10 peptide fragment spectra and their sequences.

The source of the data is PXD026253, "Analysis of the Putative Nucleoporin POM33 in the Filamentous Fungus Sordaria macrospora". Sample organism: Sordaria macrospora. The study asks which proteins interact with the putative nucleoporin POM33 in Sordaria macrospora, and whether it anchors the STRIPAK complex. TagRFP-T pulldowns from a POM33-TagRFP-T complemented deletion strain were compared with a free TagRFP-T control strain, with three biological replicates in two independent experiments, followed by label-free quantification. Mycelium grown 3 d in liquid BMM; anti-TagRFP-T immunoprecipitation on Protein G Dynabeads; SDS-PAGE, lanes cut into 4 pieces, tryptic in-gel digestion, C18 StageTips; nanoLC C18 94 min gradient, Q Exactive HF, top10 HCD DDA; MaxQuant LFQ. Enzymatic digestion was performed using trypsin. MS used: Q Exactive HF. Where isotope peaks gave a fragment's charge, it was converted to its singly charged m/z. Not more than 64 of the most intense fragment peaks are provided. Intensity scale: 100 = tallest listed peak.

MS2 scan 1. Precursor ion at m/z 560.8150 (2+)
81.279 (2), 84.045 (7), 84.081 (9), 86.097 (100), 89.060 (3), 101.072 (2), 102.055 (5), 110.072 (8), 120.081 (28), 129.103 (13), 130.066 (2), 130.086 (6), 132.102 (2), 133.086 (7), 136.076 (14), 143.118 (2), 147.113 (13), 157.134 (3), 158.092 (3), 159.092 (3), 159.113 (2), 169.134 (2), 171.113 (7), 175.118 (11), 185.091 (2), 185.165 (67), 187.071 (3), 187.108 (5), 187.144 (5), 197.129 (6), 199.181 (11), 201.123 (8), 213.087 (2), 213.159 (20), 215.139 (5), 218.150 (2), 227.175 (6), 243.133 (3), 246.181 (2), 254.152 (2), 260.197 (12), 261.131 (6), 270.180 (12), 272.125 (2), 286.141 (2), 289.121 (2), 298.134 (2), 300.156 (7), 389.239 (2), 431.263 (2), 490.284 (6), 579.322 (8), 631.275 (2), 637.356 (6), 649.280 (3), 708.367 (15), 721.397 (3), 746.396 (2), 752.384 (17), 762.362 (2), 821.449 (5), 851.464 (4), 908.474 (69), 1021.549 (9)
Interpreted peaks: 147.113 -> y1; 260.197 -> y2; 389.239 -> y3; 490.284 -> y4; 637.356 -> y5; 752.384 -> y6; 851.464 -> y7; 908.474 -> y8; 1021.549 -> y9; 213.159 -> b2; 270.180 -> b3; 129.103 -> y1-H2O; 130.086 -> y1-NH3; 185.165 -> a2; 143.118 -> internal-LG-CO; 171.113 -> internal-LG; 215.139 -> internal-EI-CO; 243.133 -> internal-EI; 272.125 -> internal-GVD; 84.045 -> imm. E-H2O; 84.081 -> imm. K-NH3; 86.097 -> imm. L/I; 102.055 -> imm. E; 120.081 -> imm. F
Rank 1: VLGVDFTEIK
Assignment confidence: confident
Precursor error: -1.9 ppm

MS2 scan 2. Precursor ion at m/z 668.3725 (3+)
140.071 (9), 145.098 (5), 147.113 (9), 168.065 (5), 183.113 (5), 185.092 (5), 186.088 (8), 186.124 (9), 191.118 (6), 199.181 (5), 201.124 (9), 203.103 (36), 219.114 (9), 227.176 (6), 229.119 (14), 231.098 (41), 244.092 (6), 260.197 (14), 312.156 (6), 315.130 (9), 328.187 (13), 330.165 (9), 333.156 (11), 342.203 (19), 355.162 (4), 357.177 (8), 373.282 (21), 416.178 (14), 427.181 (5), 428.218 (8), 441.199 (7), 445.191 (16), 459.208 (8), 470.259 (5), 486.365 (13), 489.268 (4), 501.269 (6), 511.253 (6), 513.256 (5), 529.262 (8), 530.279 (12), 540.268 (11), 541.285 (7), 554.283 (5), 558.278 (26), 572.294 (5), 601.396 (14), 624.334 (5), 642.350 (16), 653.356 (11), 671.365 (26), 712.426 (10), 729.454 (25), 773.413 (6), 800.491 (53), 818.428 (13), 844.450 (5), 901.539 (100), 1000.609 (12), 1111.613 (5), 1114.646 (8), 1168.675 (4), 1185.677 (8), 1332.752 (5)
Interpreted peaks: 147.113 -> y1; 260.197 -> y2; 373.282 -> y3; 486.365 -> y4; 601.396 -> y5; 729.454 -> y6; 800.491 -> y7; 901.539 -> y8; 1000.609 -> y9; 1114.646 -> y10; 1185.677 -> y11; 1332.752 -> y12; 231.098 -> b2; 330.165 -> b3; 445.191 -> b4; 558.278 -> b5; 671.365 -> b6; 818.428 -> b7; 712.426 -> y6-NH3; 1168.675 -> y11-NH3; 312.156 -> b3-H2O; 427.181 -> b4-H2O; 540.268 -> b5-H2O; 653.356 -> b6-H2O; 203.103 -> a2; 530.279 -> a5; 183.113 -> internal-VT-H2O; 186.088 -> internal-AN; 191.118 -> internal-FA-CO; 199.181 -> internal-LI-CO; 201.124 -> internal-VT; 219.114 -> internal-FA; 227.176 -> internal-LI; 229.119 -> internal-EV; 244.092 -> internal-QD; 315.130 -> internal-AQD; 328.187 -> internal-VDL; 333.156 -> internal-FAN; 342.203 -> internal-DLI; 357.177 -> internal-QDI; 416.178 -> internal-TAQD; 428.218 -> internal-AQDI; 470.259 -> internal-QDIL; 489.268 -> internal-DLIF
Rank 1: TEVDLIFANVTAQDILLK
Assignment confidence: confident
Precursor error: -1.5 ppm

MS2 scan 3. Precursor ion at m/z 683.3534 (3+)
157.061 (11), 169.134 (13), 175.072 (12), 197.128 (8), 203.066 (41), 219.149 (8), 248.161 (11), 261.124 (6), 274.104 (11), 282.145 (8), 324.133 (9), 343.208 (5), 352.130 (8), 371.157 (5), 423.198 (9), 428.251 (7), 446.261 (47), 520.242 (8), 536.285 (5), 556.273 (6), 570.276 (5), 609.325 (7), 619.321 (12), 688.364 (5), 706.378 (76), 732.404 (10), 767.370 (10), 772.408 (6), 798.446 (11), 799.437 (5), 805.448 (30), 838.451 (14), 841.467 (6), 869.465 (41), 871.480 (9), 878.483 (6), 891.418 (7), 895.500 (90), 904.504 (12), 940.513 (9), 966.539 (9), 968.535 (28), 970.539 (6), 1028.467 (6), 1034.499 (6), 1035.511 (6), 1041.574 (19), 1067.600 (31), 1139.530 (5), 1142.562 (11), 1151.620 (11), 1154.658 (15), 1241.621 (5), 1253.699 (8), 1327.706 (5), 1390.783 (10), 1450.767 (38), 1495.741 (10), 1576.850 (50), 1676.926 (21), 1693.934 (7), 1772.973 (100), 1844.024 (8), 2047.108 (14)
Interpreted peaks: 343.208 -> y3; 798.446 -> y7; 895.500 -> y8; 966.539 -> y9; 1151.620 -> y12; 1450.767 -> y15; 219.149 -> a2
Rank 1: VFM[+15.9949]GFPTTGGAAPPTEKPAR
Assignment confidence: fairly confident
Precursor error: +9.1 ppm

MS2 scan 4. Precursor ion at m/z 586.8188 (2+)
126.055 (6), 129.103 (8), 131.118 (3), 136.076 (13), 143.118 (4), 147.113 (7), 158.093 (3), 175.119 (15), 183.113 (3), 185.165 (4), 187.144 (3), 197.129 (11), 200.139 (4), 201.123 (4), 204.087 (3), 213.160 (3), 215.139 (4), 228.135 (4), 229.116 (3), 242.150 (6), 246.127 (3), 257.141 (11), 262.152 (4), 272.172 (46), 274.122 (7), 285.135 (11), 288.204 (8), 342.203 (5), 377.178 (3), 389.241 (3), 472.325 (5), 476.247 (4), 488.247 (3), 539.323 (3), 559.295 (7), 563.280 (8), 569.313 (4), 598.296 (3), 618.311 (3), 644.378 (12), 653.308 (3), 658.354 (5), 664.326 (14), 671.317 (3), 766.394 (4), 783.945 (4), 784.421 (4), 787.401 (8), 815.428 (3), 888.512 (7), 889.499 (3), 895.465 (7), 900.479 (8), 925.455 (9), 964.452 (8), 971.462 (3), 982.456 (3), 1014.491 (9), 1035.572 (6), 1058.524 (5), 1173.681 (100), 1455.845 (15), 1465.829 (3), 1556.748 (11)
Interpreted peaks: 147.113 -> y1; 389.241 -> y3; 888.512 -> y8; 1035.572 -> y9; 285.135 -> b2; 671.317 -> b6; 129.103 -> y1-H2O; 653.308 -> b6-H2O; 766.394 -> b7-H2O; 257.141 -> a2
Rank 1: HFGEISIIEK
Assignment confidence: fairly confident
Precursor error: -0.6 ppm

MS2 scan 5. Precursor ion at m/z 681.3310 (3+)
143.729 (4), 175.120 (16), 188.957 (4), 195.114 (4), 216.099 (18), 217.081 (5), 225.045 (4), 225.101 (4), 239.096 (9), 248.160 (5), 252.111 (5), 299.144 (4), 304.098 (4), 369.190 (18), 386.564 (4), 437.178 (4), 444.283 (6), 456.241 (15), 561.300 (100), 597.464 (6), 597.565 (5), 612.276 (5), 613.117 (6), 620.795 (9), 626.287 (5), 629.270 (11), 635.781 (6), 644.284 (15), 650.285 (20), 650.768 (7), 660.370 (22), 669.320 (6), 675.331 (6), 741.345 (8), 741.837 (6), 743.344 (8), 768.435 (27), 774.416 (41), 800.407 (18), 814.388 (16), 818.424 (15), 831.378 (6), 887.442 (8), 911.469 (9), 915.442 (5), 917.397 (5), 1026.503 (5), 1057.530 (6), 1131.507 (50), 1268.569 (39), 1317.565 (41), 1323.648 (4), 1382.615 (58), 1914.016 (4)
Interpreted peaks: 175.120 -> y1; 561.300 -> y5; 660.370 -> y6; 774.416 -> y7; 911.469 -> y8; 456.241 -> y8 2+; 1026.503 -> y9; 369.190 -> b3; 743.344 -> b6; 814.388 -> b7; 915.442 -> b8; 1131.507 -> b10; 1268.569 -> b11; 1382.615 -> b12; 741.345 -> b13 2+; 626.287 -> b11-NH3 2+; 831.378 -> b15-H2O 2+; 887.442 -> a8; 675.331 -> p-H2O 3+; 217.081 -> internal-TD; 252.111 -> internal-HN
Rank 1: RPDC[+57.0215]TLATTDHNVPTTSR
Assignment confidence: confident
Precursor error: +3.2 ppm

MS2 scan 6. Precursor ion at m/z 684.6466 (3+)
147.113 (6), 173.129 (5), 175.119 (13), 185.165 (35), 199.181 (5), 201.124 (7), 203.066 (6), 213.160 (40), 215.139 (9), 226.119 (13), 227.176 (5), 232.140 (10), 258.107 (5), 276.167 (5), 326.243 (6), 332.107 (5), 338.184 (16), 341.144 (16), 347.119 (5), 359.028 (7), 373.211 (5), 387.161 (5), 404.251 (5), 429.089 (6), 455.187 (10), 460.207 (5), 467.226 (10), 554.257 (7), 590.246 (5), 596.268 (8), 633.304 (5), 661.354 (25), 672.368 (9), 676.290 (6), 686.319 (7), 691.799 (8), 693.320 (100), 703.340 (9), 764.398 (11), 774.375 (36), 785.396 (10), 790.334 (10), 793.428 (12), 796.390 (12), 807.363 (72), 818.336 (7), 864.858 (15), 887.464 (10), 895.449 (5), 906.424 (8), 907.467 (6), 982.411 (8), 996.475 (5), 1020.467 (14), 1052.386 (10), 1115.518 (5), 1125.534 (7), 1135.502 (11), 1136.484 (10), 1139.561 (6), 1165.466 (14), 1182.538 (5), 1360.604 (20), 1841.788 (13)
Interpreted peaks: 175.119 -> y1; 232.140 -> y2; 590.246 -> y5; 703.340 -> y6; 774.375 -> y7; 887.464 -> y8; 1052.386 -> b8; 1165.466 -> b9; 686.319 -> y6-NH3
Rank 1: FHNYTC[+57.0215]DNLIAINEDGR
Assignment confidence: fairly confident
Precursor error: +0.6 ppm

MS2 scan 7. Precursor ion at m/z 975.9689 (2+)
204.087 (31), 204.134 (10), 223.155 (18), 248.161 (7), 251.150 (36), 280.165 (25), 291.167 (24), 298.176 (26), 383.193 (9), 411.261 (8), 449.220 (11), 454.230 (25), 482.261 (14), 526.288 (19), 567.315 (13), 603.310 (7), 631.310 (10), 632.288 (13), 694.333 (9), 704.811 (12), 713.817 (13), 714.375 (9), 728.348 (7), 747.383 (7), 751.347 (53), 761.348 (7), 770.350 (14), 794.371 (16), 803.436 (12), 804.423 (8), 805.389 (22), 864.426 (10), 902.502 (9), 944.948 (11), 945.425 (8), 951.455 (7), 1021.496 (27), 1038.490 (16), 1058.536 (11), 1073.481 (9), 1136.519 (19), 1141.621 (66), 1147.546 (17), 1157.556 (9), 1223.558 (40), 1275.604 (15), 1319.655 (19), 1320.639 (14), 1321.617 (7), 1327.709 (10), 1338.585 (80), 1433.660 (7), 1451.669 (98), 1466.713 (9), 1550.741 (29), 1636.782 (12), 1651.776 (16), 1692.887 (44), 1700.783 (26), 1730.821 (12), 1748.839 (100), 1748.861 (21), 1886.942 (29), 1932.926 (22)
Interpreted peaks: 248.161 -> y2; 631.310 -> y5; 794.371 -> y6; 1319.655 -> y11; 1466.713 -> y12; 1700.783 -> y14; 251.150 -> b2; 632.288 -> b5; 945.425 -> b8; 1157.556 -> b10; 1320.639 -> b11; 1636.782 -> y14-CH4SO; 223.155 -> a2
Rank 1: HLSM[+15.9949]FPTDLVYGYYTK
Assignment confidence: fairly confident
Precursor error: -0.0 ppm

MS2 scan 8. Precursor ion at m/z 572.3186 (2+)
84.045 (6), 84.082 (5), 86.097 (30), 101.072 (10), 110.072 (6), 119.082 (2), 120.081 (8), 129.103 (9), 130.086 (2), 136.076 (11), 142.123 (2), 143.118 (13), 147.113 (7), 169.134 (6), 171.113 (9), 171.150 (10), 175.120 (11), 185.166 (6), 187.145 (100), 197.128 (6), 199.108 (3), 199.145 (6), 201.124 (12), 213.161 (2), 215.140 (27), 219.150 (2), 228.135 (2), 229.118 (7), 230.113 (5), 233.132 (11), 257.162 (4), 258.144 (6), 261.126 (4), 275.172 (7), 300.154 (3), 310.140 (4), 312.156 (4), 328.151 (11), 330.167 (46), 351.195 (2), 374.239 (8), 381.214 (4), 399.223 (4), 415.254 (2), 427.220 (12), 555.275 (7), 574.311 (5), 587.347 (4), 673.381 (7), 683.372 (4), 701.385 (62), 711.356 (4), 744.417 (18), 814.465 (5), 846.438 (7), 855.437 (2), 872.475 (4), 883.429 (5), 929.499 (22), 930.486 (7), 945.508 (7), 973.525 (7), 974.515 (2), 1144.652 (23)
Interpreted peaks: 147.113 -> y1; 275.172 -> y2; 374.239 -> y3; 701.385 -> y6; 351.195 -> y6 2+; 814.465 -> y7; 929.499 -> y8; 215.140 -> b2; 330.167 -> b3; 129.103 -> y1-H2O; 130.086 -> y1-NH3; 257.162 -> y2-H2O; 258.144 -> y2-NH3; 683.372 -> y6-H2O; 399.223 -> y7-NH3 2+; 197.128 -> b2-H2O; 312.156 -> b3-H2O; 187.145 -> a2; 171.113 -> internal-PT-CO; 199.108 -> internal-PT; 201.124 -> internal-ID-CO; 228.135 -> internal-VQ; 229.118 -> internal-ID; 310.140 -> internal-PTE-H2O; 328.151 -> internal-PTE; 427.220 -> internal-DIPT; 555.275 -> internal-PTEVQ; 84.045 -> imm. E-H2O; 84.082 -> imm. K-NH3; 86.097 -> imm. L/I; 101.072 -> imm. Q
Rank 1: TIDIPTEVQK
Assignment confidence: confident
Precursor error: +3.8 ppm

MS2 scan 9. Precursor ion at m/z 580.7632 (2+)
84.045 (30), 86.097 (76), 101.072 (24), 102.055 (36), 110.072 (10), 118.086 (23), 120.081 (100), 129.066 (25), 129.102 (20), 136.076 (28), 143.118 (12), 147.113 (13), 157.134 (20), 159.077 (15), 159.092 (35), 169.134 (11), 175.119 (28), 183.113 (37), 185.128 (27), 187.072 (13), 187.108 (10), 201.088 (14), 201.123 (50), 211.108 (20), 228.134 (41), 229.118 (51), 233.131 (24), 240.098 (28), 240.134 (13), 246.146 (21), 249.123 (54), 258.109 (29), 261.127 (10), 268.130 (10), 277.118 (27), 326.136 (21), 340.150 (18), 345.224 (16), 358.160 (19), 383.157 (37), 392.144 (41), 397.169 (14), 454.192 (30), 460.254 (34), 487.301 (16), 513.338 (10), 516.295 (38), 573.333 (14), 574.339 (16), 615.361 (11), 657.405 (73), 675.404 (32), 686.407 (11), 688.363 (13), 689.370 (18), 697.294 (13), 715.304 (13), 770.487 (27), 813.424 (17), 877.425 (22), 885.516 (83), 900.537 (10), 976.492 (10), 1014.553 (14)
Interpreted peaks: 118.086 -> y1; 246.146 -> y2; 229.118 -> b2; 715.304 -> b7; 228.134 -> y2-H2O; 358.160 -> y3-NH3; 211.108 -> b2-H2O; 326.136 -> b3-H2O; 397.169 -> b4-H2O; 454.192 -> b5-H2O; 697.294 -> b7-H2O; 102.055 -> a1; 201.123 -> a2; 240.098 -> internal-GAE-H2O; 258.109 -> internal-GAE; 84.045 -> imm. E-H2O; 101.072 -> imm. Q; 159.092 -> imm. W
Rank 1: EVDAGWGAEQV
Assignment confidence: fairly confident
Precursor error: -2.3 ppm

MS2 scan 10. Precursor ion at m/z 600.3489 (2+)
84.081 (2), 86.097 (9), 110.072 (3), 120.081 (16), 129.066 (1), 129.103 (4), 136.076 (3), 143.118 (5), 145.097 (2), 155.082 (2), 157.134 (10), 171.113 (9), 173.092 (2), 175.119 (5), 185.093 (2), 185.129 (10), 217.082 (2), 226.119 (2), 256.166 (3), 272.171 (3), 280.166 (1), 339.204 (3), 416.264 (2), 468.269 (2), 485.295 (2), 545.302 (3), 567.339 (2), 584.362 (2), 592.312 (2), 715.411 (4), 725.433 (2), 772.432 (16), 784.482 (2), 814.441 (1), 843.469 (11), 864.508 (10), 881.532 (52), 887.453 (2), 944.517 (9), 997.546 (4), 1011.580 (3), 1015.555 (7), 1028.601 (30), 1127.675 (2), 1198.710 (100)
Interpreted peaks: 175.119 -> y1; 272.171 -> y2; 485.295 -> y4; 784.482 -> y7; 715.411 -> b7; 772.432 -> b8; 468.269 -> y4-NH3; 86.097 -> imm. L/I
Rank 1: LSSQSVIGRPR
Assignment confidence: fairly confident
Runners-up: LSSQSIVGRPR, doubtful
The peaks leave doubt about the order of one residue pair.
Precursor error: +4.2 ppm